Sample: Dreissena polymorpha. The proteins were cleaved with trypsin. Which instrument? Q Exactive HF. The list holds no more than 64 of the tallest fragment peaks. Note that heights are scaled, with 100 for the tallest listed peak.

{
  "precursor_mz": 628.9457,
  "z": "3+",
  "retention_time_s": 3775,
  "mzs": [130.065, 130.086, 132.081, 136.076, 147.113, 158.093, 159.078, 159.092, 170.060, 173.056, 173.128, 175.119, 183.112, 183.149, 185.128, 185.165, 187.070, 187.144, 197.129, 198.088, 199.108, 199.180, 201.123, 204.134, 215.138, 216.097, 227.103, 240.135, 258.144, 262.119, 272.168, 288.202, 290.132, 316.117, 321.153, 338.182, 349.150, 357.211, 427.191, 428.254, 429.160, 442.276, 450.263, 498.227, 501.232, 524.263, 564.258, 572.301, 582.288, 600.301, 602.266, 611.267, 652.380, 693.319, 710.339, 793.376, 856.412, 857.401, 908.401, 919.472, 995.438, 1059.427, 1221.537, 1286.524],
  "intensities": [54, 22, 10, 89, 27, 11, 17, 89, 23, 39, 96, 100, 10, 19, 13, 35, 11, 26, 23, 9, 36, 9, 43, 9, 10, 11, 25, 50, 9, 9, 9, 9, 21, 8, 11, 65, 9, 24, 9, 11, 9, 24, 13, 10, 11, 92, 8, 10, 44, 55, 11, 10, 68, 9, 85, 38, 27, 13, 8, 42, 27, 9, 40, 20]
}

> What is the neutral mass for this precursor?
In daltons, 1883.815, from (m/z − 1.00728) × 3.

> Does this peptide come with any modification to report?
Yes, it bears deamidation on N2 and oxidation on M11.

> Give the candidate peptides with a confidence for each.
GN[Deamidated]AEKVPESDM[Oxidation]WWYR, confident

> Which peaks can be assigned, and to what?
175.119: y1; 338.182: y2; 524.263: y3; 710.339: y4; 1059.427: y7; 173.056: b2; 501.232: b5; 600.301: b6; 158.093: y1-NH3; 321.153: y2-NH3; 693.319: y4-NH3; 793.376: y5-CH4SO; 908.401: y6-CH4SO; 995.438: y7-CH4SO; 1221.537: y9-CH4SO; 582.288: b6-H2O; 216.097: a3; 572.301: a6; 159.078: int. N[Deamidated]A-CO; 187.070: int. N[Deamidated]A; 197.129: int. VP; 199.108: int. PE-CO; 227.103: int. PE; 240.135: int. EK-H2O; 258.144: int. EK; 357.211: int. EKV; 429.160: int. PESD; 136.076: immonium Y; 159.092: immonium W

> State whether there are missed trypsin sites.
Cleavage was missed after K5, for a total of 1.

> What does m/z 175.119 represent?
The identity of the m/z 175.119 peak is y1: the last residue (R), charge 1+.

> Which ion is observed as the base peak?
m/z 175.119 represents y1, namely the last residue (R), charge 1+.

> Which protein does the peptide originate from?
Alpha-2-macroglobulin (DPMN_107739, A0A9D4K7I7), residues 1330 to 1344.